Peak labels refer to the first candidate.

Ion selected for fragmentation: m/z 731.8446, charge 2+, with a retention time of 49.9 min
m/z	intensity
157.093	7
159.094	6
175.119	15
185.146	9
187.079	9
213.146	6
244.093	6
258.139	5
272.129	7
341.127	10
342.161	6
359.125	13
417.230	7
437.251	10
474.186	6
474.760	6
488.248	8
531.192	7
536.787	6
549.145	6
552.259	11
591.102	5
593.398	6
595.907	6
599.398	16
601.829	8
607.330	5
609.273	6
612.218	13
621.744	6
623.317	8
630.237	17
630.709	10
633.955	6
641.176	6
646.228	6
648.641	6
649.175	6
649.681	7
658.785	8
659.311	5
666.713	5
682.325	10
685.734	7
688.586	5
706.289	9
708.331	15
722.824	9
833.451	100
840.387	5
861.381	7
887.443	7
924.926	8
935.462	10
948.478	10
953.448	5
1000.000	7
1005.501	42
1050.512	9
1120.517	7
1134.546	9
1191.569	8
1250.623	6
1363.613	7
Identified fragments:
y1 175.119
internal GEG 244.093
y7++ 417.230
y3 437.251
y5 623.317
b7 630.237
y7 833.451
y8 948.478
y9 1005.501
y10 1134.546
y11 1191.569
y13 1363.613
Proposed sequence: VGDGEGDPLADYVR
Match probability: 0.99
Mass error: +0.7 ppm
Matched intensity: 38%
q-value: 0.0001
Taxon: Toxoplasma gondii
Observed mass: 1461.675 Da
Order taken from the database: G2-D3, P8-L9, A10-D11, Y12-V13

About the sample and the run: Organism: Toxoplasma gondii ME49. Experimental condition: extract: streptavidin enrichment of biotinylated proteins, in-gel tryptic digest. Digestion was done with trypsin.